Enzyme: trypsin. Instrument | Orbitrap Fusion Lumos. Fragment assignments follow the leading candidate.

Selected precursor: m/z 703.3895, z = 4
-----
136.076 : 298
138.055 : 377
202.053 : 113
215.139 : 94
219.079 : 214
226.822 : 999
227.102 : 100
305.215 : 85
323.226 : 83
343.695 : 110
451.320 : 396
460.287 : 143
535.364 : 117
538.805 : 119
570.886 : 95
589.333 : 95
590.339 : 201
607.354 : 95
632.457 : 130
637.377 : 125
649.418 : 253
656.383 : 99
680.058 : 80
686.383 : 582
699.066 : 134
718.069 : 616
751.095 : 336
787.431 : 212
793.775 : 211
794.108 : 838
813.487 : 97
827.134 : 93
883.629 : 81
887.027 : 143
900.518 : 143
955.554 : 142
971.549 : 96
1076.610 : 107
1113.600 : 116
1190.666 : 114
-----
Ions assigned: 219.079 (b2) | 305.215 (tag ion) | 451.320 (y1) | 535.364 (y4++) | 570.886 (y5++) | 637.377 (y11+++) | 813.487 (y9++) | 827.134 (y18+++) | 883.629 (y2) | 887.027 (y10++) | 955.554 (y11++)
Best candidate: AM[+15.9949]IEAGAAAVHFEDQLASVK[+304.2071]K[+304.2071] (0.90)
PTMs: oxidation on M2, a TMTpro tag on K20 and a TMTpro tag on K21; Molecular formula: C112[13C]14H206N28[15N]4O37S; Monoisotopic mass: 2809.5293 Da; Error: -0.2 ppm; Matched intensity: 19%